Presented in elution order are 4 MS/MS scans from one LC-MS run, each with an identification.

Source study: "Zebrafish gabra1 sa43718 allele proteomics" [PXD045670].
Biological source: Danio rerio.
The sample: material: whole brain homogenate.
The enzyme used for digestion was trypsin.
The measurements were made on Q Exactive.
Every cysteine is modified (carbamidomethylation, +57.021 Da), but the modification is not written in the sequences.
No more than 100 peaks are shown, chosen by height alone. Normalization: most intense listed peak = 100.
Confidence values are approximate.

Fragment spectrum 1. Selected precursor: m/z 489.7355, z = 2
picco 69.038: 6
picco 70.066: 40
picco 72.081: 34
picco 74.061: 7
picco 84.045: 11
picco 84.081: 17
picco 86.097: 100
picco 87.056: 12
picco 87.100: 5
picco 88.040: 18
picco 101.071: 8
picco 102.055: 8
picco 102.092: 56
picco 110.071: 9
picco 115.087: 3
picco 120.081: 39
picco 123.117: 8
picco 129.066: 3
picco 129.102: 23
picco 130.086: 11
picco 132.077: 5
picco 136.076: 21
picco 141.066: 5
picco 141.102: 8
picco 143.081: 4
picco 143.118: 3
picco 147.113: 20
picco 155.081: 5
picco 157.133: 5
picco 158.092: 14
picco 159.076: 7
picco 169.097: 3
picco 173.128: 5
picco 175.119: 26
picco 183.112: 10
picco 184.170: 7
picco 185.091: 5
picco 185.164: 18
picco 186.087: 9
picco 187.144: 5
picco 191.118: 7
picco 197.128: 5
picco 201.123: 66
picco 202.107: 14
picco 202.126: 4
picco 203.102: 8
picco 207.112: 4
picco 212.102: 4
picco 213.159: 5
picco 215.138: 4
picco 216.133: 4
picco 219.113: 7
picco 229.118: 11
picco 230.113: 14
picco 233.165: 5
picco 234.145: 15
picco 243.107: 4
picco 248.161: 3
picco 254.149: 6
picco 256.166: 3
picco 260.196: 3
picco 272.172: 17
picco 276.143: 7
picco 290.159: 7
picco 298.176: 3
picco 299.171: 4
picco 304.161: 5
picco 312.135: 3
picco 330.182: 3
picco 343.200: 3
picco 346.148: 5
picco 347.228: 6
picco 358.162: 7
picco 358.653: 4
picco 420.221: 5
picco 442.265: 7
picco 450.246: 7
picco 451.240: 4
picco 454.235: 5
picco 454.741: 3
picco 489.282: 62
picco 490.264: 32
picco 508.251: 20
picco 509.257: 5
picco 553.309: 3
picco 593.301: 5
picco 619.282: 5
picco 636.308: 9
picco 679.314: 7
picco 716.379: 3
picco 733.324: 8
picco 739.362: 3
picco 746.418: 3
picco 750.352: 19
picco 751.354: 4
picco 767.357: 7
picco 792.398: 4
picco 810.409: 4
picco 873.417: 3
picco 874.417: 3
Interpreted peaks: immonium E-18 84.045, immonium L/I 86.097, immonium N 87.056, immonium L/I isotope 87.100, a_1 88.040, immonium Q 101.071, immonium E 102.055, immonium F 120.081, y_1-17 158.092, y_1 175.119, a_2 201.123, a_2 isotope 202.126, b_2 229.118, y_2 304.161, y_4 508.251, y_4 isotope 509.257, y_5-17 619.282, y_5 636.308, y_6-17 733.324, y_6 750.352, y_6 isotope 751.354
Hits:
* DLNQGFER (prob. 0.95)
Mods: none; Theoretical neutral mass: 977.4567 Da; Explained intensity: 35%; Residues the ladder does not order: D1-L2, G5-F6
Probably co-isolated: NAINDAGFR/2 at m/z 489.24, with b_2 186.087, b_3 299.171, y_4 450.246, y_6 679.314, y_7 792.398

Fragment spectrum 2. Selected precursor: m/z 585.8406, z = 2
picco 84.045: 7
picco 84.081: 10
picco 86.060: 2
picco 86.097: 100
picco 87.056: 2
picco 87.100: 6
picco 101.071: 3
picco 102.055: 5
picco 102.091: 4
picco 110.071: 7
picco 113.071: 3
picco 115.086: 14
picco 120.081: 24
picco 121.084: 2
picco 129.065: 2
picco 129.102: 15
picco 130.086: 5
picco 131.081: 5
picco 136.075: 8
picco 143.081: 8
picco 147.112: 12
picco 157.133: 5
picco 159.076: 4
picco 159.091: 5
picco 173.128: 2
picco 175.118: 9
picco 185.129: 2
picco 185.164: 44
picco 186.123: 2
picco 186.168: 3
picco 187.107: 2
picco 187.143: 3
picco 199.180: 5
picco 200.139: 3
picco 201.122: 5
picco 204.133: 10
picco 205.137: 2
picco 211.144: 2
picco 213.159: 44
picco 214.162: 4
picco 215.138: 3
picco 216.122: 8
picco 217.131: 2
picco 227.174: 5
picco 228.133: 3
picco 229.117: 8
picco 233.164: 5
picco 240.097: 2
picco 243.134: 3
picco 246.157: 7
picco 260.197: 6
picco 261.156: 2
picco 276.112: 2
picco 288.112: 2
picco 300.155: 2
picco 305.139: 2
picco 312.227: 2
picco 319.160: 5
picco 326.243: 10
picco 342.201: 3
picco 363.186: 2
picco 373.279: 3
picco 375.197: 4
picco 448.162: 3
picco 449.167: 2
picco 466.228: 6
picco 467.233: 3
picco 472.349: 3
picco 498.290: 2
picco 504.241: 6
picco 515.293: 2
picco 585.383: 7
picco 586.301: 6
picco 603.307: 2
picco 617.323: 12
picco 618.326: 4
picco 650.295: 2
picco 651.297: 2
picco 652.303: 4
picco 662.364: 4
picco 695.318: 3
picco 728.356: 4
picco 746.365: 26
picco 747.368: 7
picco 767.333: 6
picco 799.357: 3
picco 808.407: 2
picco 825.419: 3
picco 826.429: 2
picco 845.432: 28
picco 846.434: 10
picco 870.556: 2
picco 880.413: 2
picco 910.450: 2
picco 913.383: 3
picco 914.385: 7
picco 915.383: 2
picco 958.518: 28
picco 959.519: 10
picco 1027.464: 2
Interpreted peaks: immonium E-18 84.045, immonium L/I 86.097, immonium L/I isotope 87.100, immonium E 102.055, y_1 175.118, a_2 185.164, a_2 isotope 186.168, internal LL-28 199.180, internal VE-28 201.122, b_2 213.159, b_2 isotope 214.162, internal EL-28 215.138, internal LL 227.174, internal VE 229.117, internal EL 243.134, y_2 246.157, b_3 326.243, internal LVE 342.201, y_3 375.197, y_4 504.241, y_5 617.323, y_5 isotope 618.326, y_6-18 728.356, y_6 746.365, y_6 isotope 747.368, y_7 845.432, y_7 isotope 846.434, y_8 958.518, y_8 isotope 959.519
Hits:
* VLLVELEEAR (prob. 0.99)
Mods: none; Theoretical neutral mass: 1169.6656 Da; Explained intensity: 57%; Residues the ladder does not order: V1-L2

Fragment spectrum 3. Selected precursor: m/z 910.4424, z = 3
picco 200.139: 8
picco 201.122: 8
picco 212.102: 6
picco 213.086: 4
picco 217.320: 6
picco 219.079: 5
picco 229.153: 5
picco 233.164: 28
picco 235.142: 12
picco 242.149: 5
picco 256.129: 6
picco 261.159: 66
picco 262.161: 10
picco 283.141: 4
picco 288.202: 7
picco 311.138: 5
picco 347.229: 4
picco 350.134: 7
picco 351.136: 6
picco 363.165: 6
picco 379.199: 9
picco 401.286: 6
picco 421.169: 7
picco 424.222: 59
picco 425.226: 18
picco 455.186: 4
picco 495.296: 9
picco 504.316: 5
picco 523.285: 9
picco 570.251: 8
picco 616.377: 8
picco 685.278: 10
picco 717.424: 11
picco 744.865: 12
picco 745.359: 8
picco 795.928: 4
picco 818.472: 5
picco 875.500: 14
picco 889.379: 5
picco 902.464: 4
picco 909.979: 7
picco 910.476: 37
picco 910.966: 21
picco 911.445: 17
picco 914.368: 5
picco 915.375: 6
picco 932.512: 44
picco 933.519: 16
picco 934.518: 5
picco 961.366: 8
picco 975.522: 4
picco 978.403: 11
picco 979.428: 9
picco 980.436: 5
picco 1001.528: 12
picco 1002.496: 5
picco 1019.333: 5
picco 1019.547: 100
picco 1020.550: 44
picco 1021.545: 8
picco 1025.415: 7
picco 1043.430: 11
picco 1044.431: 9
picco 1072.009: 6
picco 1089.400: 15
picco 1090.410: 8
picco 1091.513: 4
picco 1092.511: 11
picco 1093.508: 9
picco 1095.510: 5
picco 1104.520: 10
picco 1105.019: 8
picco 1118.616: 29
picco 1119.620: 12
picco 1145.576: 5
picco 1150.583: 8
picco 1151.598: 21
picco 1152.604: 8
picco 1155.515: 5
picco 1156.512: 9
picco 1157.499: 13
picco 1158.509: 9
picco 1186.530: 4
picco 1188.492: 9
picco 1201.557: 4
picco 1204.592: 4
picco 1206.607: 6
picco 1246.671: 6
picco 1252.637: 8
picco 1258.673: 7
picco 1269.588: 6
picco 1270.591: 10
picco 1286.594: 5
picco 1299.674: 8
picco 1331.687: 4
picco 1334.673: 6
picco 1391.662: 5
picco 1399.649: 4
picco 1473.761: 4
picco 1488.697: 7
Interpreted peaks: a_2 233.164, internal PAS 256.129, b_2 261.159, b_2 isotope 262.161, y_2 288.202, internal FY 311.138, y_3 401.286, b_3 424.222, b_3 isotope 425.226, y_5 616.377, y_6 717.424, y_7 818.472, y_8 875.500, y_9 932.512, y_9 isotope 933.519, y_9 2nd isotope 934.518, y_10-18 1001.528, y_10 1019.547, y_10 isotope 1020.550, y_10 2nd isotope 1021.545, y_22-17^2+ 1095.510, y_11 1118.616, y_11 isotope 1119.620, y_12 1246.671
Hits:
* IFYVPASGGAEDM(ox)EQVSGGTTNTILR (prob. 0.99)
Mods: oxidation on M13; Theoretical neutral mass: 2728.3014 Da; Explained intensity: 47%; Residues the ladder does not order: I1-F2, V4-E14, N22-T23, L25-R26

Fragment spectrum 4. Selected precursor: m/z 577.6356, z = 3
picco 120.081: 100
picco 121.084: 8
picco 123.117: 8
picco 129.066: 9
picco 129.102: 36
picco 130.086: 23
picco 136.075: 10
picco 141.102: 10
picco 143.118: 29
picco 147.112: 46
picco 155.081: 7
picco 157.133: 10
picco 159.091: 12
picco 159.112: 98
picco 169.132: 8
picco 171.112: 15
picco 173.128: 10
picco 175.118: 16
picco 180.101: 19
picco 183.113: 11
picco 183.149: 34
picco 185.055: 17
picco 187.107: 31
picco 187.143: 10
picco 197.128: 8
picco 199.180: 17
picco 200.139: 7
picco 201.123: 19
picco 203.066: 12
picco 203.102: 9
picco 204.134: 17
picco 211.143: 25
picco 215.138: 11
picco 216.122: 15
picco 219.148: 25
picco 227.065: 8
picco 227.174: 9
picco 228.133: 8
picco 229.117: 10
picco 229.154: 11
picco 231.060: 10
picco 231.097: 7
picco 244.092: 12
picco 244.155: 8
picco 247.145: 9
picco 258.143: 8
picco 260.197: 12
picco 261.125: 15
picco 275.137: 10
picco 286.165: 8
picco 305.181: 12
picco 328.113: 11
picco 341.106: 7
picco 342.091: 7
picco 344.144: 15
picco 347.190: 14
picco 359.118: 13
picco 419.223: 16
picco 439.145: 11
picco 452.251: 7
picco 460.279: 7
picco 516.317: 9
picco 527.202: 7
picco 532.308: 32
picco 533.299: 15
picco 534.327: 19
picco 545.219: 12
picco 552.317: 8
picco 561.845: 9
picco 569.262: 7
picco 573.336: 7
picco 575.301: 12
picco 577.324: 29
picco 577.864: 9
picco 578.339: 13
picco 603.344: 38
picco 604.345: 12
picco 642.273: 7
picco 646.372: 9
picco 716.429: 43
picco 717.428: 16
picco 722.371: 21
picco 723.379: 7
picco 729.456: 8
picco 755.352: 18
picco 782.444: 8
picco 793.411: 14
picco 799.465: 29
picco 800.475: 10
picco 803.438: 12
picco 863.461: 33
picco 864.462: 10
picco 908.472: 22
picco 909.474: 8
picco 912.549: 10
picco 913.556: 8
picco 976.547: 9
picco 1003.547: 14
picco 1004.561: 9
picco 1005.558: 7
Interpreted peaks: y_1-18 129.102, y_1-17 130.086, y_1 147.112, a_2 159.112, b_2 187.107, y_2-18 200.139, y_2-17 201.123, y_5-17^2+ 258.143, y_3 305.181, internal DDP 328.113, internal QDD 359.118, y_4 419.223, b_5-18 527.202, y_5 532.308, b_5 545.219, y_6 603.344, y_6 isotope 604.345, b_6 642.273, y_7 716.429, y_7 isotope 717.428, b_7 755.352, y_8-64 799.465, y_8-64 isotope 800.475, y_8 863.461, y_8 isotope 864.462, y_9-64 912.549, y_9-64 isotope 913.556, y_9 976.547
Hits:
* SVQDDPLLM(ox)LALNSAK (prob. 0.99)
Mods: oxidation on M9; Theoretical neutral mass: 1729.8920 Da; Explained intensity: 39%; Residues the ladder does not order: S1-V2, Q3-D5, S14-A15